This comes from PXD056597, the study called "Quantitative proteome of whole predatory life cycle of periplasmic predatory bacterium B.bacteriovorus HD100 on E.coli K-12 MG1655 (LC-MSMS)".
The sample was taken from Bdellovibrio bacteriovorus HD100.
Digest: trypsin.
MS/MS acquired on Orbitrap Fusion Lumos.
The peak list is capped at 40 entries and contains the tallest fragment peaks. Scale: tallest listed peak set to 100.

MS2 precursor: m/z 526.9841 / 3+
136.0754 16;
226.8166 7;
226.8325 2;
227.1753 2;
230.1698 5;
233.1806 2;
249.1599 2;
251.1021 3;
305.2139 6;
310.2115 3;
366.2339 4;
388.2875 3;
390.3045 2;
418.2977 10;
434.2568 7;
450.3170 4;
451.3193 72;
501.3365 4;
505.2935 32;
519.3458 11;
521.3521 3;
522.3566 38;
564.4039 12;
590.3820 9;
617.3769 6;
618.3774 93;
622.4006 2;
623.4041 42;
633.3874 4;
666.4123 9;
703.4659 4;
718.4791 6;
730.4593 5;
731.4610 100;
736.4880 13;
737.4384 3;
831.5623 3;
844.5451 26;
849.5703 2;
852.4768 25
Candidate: [+304.2071]-ITFADYIK[+304.2071]
Posterior probability: 99%
Mods: a TMTpro tag on the N-terminus and a TMTpro tag on K8; Error: -0.6 ppm; Intensity explained: 28%; Cleavages seen: 6 of 7; Residues whose order the peaks leave open: A4-D5
Annotated peaks:
- 451.3193: y1
- 564.4039: y2
- 418.2977: b1
- 519.3458: b2
- 666.4123: b3
- 852.4768: b5
- 501.3365: b2-H2O
- 390.3045: a1
- 136.0754: immonium Y
- 305.2139: cleaved tag